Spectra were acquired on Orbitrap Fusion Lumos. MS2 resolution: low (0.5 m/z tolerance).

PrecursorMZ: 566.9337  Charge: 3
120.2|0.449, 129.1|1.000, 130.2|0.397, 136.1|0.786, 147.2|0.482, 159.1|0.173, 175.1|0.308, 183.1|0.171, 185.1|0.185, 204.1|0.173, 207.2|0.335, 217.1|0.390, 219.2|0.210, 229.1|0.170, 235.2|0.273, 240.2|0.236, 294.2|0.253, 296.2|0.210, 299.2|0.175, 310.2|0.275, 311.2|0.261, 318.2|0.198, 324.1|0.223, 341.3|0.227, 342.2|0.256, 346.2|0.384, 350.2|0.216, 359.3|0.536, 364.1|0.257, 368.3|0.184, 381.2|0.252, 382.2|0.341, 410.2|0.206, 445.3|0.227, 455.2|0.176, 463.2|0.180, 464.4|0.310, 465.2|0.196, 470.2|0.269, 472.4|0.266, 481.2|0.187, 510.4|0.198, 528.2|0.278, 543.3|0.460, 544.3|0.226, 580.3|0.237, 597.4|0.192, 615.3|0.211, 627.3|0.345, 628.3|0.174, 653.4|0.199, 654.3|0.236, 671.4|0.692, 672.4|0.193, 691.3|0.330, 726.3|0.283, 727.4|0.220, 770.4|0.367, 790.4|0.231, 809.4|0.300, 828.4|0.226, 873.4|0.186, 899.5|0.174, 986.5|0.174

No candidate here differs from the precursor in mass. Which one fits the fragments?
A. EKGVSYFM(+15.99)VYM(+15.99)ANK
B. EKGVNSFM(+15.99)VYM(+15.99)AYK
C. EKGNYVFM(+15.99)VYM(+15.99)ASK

Candidate B, EKGVNSFM(+15.99)VYM(+15.99)AYK. Number of matched b and y ions: 4 for A, 11 for B and 6 for C.

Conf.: good
Marked peaks: 120.2: immonium F, 129.1: y1-H2O+, 136.1: immonium Y, 147.2: y1+, 240.2: b2-H2O+, 310.2: y2+, 346.2: y5++, 364.1: y3-NH3+, 381.2: y3+, 455.2: b8++, 528.2: y4+, 597.4: b6-H2O+, 615.3: b6+, 691.3: y5+, 790.4: y6+